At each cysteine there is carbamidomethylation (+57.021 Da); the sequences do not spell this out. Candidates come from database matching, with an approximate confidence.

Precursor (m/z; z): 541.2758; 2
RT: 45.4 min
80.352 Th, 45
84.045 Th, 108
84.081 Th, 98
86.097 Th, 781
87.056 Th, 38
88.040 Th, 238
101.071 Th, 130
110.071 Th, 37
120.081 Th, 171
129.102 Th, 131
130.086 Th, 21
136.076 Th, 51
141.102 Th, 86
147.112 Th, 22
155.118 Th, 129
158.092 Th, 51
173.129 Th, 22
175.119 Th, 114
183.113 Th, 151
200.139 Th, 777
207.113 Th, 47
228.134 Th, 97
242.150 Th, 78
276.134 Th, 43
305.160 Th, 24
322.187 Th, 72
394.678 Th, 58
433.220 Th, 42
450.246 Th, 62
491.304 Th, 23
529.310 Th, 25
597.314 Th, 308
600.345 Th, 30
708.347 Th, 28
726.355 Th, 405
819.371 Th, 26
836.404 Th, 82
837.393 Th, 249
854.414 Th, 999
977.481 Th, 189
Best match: NIQEFQFR
Confidence: 0.99
Chemical formula: C49H72N14O14 | Monoisotopic mass: 1080.5352 Da | Precursor mass error: +1.7 ppm | Intensity explained: 77% | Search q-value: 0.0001 | Neutral mass: 1080.537 Da | Residues whose order the peaks leave open: N1-I2
Ion assignments: 84.045 is imm E-H2O, 86.097 is imm L/I, 87.056 is a1, 101.071 is imm Q, 120.081 is imm F, 158.092 is y1-NH3, 175.119 is y1, 200.139 is a2, 228.134 is b2, 242.150 is int. IQ, 276.134 is int. FQ, 305.160 is y2-NH3, 322.187 is y2, 433.220 is y3-NH3, 450.246 is y3, 597.314 is y4, 708.347 is y5-H2O, 726.355 is y5, 836.404 is y6-H2O, 837.393 is y6-NH3, 854.414 is y6

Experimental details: Sample organism: Schistosoma mansoni. Experimental condition: material: esophageal fragment; time: adult, 45 days after mouse infection. Protein digestion was performed with trypsin.